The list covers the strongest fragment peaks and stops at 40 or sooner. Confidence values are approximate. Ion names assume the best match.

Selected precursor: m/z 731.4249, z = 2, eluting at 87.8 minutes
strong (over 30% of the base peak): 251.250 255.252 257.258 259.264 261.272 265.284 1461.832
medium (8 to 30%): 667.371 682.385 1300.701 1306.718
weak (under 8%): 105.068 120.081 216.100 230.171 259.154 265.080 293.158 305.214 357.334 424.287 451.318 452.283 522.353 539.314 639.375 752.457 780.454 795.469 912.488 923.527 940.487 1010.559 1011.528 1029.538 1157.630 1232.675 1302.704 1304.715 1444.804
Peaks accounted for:
451.318 y1 +K[+304.2071]
522.353 y2 +A
682.385 y3 +C[+57.0215]
795.469 y4 +I
923.527 y5 +Q
1010.559 y6 +S
452.283 b1 +[+304.2071]-F
539.314 b2 +S
667.371 b3 +Q
780.454 b4 +I
940.487 b5 +C[+57.0215]
1011.528 b6 +A
424.287 a1
639.375 a3
752.457 a4
912.488 a5
1461.832 parent
120.081 Imm-F
305.214 whole tag
Matches:
  [+304.2071]-FSQIC[+57.0215]AK[+304.2071], probability 90%
Formula: C53[13C]14H110N12[15N]4O17S; Mass error: +3.1 ppm; Share of listed intensity explained: 25%; Backbone bonds with an ion: 6 of 6; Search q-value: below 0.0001; Precursor neutral mass: 1460.835 Da

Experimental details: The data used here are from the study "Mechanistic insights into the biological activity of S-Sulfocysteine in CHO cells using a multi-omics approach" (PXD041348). The analysed material came from Cricetulus griseus. Sample details: run type: fraction series; strain: CHO-K1 GS; material: cells; extract: tryptic peptides, high pH reversed-phase fraction; fraction: fraction 4. Proteins were subjected to digestion with trypsin. Measurements were performed with timsTOF Pro as the instrument.